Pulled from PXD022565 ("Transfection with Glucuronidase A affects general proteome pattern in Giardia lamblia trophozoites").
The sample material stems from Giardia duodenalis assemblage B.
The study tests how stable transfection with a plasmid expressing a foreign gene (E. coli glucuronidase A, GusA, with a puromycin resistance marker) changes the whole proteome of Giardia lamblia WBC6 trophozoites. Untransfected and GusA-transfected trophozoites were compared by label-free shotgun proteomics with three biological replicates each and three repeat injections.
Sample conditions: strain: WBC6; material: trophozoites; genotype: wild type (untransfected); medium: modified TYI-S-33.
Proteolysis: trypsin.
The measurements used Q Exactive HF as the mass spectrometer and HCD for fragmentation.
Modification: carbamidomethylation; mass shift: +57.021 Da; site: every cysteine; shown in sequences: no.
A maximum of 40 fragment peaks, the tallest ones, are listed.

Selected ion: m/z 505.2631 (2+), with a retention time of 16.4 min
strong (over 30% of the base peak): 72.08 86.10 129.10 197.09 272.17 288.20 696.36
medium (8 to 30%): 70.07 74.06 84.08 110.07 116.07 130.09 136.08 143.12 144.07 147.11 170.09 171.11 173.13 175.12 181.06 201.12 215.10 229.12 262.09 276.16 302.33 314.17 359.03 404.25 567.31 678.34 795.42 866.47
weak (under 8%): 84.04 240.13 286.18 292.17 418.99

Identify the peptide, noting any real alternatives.
[Acetyl]-TAVEYKEK
Assignment confidence: 0.99

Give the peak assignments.
147.11 → y1
276.16 → y2
404.25 → y3
567.31 → y4
696.36 → y5
795.42 → y6
866.47 → y7
144.07 → b1
215.10 → b2
314.17 → b3
129.10 → y1-H2O
130.09 → y1-NH3
678.34 → y5-H2O
197.09 → b2-H2O
116.07 → a1
286.18 → a3
72.08 → imm V
74.06 → imm T
84.04 → imm E-H2O
84.08 → imm K-NH3
136.08 → imm Y

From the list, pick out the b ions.
b1, b2 and b3.

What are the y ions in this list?
y1, y2, y3, y4, y5, y6 and y7.